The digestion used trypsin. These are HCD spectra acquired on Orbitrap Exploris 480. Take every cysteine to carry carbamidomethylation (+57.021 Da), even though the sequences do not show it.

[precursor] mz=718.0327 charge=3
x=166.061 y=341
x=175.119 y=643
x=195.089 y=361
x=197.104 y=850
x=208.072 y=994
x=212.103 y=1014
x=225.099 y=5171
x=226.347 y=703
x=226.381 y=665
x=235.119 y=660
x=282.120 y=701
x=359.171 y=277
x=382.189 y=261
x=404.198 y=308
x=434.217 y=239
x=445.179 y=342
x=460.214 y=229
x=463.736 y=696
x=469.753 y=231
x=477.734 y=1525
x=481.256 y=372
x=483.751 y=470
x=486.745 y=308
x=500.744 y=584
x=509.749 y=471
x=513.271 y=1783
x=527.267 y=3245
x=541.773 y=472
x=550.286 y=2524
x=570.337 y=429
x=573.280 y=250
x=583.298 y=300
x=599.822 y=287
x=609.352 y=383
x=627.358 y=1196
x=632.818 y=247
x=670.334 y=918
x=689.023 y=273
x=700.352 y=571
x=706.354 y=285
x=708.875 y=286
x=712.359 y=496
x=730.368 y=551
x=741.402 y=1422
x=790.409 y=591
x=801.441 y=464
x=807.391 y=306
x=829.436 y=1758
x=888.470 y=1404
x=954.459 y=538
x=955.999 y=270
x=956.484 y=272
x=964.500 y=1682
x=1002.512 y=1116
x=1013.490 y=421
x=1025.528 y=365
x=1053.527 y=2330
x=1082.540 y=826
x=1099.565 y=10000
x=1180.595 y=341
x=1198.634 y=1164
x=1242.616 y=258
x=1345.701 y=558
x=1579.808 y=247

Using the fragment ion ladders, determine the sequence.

Neutral precursor mass: 2151.076 Da, from m/z 718.0327 at charge 3+.

y series, reading in from the C-terminus, initial value water plus a proton (19.018):
y1 175.119: +156.101 = R
y? 570.337: +395.218 = residues left unassigned
y? 627.358: +57.021 = G
y? 741.402: +114.044 = N
y? 888.470: +147.068 = F
y? 1002.512: +114.042 = N
y? 1099.565: +97.053 = P
y? 1198.634: +99.069 = V
y? 1345.701: +147.067 = F
y? 1579.808: +234.107 = possibly A + Y, or F + S, or H + P (order not shown)
Remainder from the last y ion to MH+: 572.28 = residues left unassigned

Take a proton (1.007) as the start and read the b series from the N-terminus:
b2 225.099: +224.092 = possibly H + S (order not shown)
b3 282.120: +57.021 = G
b4 445.179: +163.059 = Y
b5 573.280: +128.101 = K
b6 670.334: +97.054 = P
b7 807.391: +137.057 = H
b8 954.459: +147.068 = F
b9 1053.527: +99.068 = V

Putting the steps together: [gap 224.092]GYKPHFVPNFNG[gap 395.218]R. This is not a full sequence.

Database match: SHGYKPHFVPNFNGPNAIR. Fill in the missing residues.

224.092 = SH (calculated 224.091)
395.218 = PNAI (calculated 395.217)
Whole peptide: calculated 2151.076 Da, measured 2151.076.

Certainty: near certain, 99%
Explained peaks:
m/z 175.119: y1
m/z 195.089: HG internal
m/z 197.104: a2
m/z 212.103: PN internal
m/z 225.099: b2
m/z 235.119: PH internal
m/z 282.120: b3
m/z 359.171: PNF internal
m/z 382.189: PHF internal
m/z 404.198: b7++
m/z 445.179: b4
m/z 477.734: b8++
m/z 481.256: PHFV internal
m/z 527.267: b9++
m/z 541.773: y10-NH3++
m/z 550.286: y10++
m/z 570.337: y5
m/z 573.280: b5
m/z 599.822: y11++
m/z 627.358: y6
m/z 632.818: b11++
m/z 670.334: b6
m/z 689.023: y18+++
m/z 706.354: b12++
m/z 712.359: p-NH3+++
m/z 741.402: y7
m/z 790.409: y14++
m/z 807.391: b7
m/z 888.470: y8
m/z 954.459: b8
m/z 964.500: y17++
m/z 1002.512: y9
m/z 1025.528: a9
m/z 1053.527: b9
m/z 1082.540: y10-NH3
m/z 1099.565: y10
m/z 1198.634: y11
m/z 1345.701: y12
m/z 1579.808: y14